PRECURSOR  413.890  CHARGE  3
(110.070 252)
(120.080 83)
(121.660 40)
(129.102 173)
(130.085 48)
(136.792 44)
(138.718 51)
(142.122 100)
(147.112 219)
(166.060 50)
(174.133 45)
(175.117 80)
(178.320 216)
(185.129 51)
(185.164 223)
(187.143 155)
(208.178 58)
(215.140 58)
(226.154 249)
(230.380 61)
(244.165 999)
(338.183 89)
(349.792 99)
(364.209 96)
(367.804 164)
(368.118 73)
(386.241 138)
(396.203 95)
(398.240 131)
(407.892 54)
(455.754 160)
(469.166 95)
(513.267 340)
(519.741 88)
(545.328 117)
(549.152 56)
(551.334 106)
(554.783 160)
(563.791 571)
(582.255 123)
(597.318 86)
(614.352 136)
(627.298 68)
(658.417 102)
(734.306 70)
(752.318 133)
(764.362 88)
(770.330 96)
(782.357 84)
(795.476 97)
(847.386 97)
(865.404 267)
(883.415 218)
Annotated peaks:
147.112,y1
244.165,y2
545.328,y5
658.417,y6
795.476,y7
398.240,y7 2+
455.754,y8 2+
513.267,y9 2+
563.791,y10 2+
215.140,b2
582.255,b5
782.357,b7
883.415,b8
129.102,y1-H2O
130.085,y1-NH3
226.154,y2-H2O
554.783,y10-H2O 2+
764.362,b7-H2O
865.404,b8-H2O
187.143,a2
407.892,parent-H2O 3+
338.183,int(HLS)
368.118,int(DDH)
469.166,int(TDDH)
110.070,immonium H
Top candidate: ITDDHLSTIPK
Estimated confidence: 99%
Other candidates: n/a
PTMs: none
Formula: C54H90N14O19
Backbone bonds with an ion: 10 of 10
Order not shown by the fragments: none

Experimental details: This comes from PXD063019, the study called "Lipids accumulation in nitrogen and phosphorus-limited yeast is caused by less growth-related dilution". Species listed for the study: Yarrowia lipolytica and Rhodotorula toruloides. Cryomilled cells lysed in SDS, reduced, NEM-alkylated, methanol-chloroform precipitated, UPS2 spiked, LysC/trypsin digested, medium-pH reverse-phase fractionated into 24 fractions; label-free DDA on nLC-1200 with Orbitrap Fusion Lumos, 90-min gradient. Conditions of this sample: strain: IFO0880; material: cells; method: label-free data-dependent acquisition, Orbitrap Fusion Lumos. Enzymatic digestion was performed using trypsin. Acquired with HCD fragmentation.